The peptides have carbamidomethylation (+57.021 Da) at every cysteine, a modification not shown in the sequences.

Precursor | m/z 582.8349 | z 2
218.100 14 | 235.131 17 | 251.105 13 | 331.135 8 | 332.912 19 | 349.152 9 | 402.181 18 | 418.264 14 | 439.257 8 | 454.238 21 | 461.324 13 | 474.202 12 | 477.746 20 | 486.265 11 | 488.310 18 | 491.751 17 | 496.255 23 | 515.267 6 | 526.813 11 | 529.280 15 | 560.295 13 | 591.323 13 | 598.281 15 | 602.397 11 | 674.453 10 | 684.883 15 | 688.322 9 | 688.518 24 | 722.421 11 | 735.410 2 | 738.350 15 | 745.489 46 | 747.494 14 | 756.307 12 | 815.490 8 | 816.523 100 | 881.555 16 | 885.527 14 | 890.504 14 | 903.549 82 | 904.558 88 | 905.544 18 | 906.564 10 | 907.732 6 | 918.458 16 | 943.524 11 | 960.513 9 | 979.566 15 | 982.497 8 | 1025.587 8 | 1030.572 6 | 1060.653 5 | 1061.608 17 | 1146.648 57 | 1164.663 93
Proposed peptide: NFSAAK[hydroxyisobutyryl]SLLK (0.35); something else (0.65)
Fragment matches: 331.135 -> b_3-H2O, 349.152 -> b_3, 402.181 -> b_4-H2O, 474.202 -> b_5-NH3, 674.453 -> y_5, 688.322 -> b_6-NH3, 745.489 -> y_6, 816.523 -> y_7, 885.527 -> y_8-H2O, 903.549 -> y_8, 904.558 -> y_8 M+1, 1164.663 -> prec

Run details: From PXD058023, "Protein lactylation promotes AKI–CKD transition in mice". Sample species: Mus musculus. Recorded for this sample: material: kidney. Proteolysis was carried out with trypsin. What were the spectra measured on? timsTOF Pro. Processing: isotope clusters collapsed and converted to charge 1; other peaks left as measured.